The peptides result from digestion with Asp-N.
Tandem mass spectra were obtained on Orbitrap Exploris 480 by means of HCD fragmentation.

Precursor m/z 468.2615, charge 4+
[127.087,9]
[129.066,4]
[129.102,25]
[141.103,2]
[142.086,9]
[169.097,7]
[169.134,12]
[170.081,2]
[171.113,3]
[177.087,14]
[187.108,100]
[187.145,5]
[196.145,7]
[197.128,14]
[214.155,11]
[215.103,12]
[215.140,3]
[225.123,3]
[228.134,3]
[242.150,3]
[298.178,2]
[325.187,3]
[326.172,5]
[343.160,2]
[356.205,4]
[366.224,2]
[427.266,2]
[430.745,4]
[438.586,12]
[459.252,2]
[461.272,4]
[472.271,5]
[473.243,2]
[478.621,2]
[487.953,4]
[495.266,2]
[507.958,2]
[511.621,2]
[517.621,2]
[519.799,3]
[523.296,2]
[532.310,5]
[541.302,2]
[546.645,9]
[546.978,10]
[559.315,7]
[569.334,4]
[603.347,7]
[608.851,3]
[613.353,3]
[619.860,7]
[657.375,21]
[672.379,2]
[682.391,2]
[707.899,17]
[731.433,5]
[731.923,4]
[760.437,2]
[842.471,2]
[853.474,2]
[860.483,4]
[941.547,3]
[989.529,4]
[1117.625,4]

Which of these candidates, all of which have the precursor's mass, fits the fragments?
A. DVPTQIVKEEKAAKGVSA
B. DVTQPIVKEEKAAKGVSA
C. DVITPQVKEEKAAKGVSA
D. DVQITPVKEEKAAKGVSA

Final answer: D, DVQITPVKEEKAAKGVSA. b and y ions matched: 14 for A, 14 for B, 14 for C and 18 for D.

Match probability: 0.99
Peaks accounted for: y2 = 177.087, y5 = 461.272, y6 = 532.310, y7 = 603.347, y8++ = 366.224, y9 = 860.483, y9++ = 430.745, y10 = 989.529, y10++ = 495.266, y11 = 1117.625, y11++ = 559.315, y12++ = 608.851, y13++ = 657.375, y13+++ = 438.586, y14++ = 707.899, y14+++ = 472.271, b2 = 215.103, b3 = 343.160, y9-H2O = 842.471, a2 = 187.108, PV-CO internal = 169.134, IT-CO internal = 187.145, PV internal = 197.128, QI-CO internal = 214.155, IT internal = 215.140, VQ internal = 228.134, QI internal = 242.150, TPV internal = 298.178